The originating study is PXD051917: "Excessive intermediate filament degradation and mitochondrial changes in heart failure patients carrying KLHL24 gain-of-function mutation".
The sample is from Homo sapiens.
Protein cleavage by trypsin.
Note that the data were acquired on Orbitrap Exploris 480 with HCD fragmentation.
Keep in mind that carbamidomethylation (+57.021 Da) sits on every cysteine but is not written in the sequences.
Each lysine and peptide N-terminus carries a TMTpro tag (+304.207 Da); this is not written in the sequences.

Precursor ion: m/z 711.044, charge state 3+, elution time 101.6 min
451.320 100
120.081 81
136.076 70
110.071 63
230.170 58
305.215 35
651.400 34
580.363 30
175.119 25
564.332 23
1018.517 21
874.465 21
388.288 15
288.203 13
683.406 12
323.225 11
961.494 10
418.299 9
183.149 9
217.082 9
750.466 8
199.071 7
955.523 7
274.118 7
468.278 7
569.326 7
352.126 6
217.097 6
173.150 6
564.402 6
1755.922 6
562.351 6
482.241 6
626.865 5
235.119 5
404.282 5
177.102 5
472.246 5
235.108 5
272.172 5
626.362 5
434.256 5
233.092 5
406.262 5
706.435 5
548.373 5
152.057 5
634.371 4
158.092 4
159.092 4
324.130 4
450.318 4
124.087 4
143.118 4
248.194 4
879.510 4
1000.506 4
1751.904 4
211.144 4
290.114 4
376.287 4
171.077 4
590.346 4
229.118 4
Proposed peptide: TTGFYSGFSEVAEK
Estimated probability: 99%
Mods: only the fixed ones; Explained intensity: 56%; Bonds covered: 10 of 13; Observed mass: 2130.110 Da; Order not shown by the fragments: T2-G3, F4-Y5, F8-S9
Identified fragments:
120.081 → Imm-F
136.076 → Imm-Y
199.071 → int. SE-H2O
217.082 → int. SE
217.097 → int. FS-H2O
229.118 → int. EV
235.108 → int. FS
305.215 → cleaved tag
406.262 → b1
451.320 → y1
562.351 → y2-H2O
564.332 → b3
580.363 → y2
634.371 → y3-NH3
651.400 → y3
750.466 → y4
874.465 → b5
879.510 → y5
961.494 → b6
1000.506 → b7-H2O
1018.517 → b7